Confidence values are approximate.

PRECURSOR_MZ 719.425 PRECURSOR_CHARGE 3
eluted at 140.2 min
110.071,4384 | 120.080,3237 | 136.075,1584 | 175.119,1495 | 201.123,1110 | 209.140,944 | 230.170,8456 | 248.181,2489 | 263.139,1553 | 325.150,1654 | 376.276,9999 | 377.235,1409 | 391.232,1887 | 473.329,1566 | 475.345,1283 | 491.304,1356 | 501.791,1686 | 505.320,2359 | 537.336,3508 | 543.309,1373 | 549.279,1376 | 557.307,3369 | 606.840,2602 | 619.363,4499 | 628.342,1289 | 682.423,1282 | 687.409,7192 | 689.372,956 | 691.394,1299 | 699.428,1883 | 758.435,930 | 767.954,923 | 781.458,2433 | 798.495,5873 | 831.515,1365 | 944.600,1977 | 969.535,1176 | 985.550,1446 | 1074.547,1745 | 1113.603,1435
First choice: (tmt)-HGLPFFGQVLLVNEK(tmt) 99%
Monoisotopic mass: 2155.2559 Da; Cleavages seen: 9 of 14; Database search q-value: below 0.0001; Source protein: Pregnancy zone protein-like (PZP, A0ABI7YCX2); Protein positions: 359-373; Precursor neutral mass: 2155.253 Da; Order taken from the database: H1-L3, P4-F5, F6-G7, L11-V12
Peaks accounted for:
ion	m/z
y1	376.276
y2	505.320
y3	619.363
y5	831.515
y6	944.600
b3	537.336
b5	781.458
b5++	391.232
b7	985.550
b8	1113.603
b8++	557.307
b9++	606.840
Imm-H	110.071
Imm-F	120.080
cleaved tag	230.170

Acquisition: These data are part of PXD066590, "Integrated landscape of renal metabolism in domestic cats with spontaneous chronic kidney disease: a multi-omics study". Material from Felis catus was analysed. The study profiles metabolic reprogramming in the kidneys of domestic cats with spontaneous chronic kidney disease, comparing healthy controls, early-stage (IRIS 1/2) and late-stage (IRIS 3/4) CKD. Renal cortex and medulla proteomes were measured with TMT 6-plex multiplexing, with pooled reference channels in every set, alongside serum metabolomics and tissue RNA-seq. Recorded for this sample: material: kidney cortex. Digestion enzyme: trypsin. MS used: Orbitrap Fusion Lumos.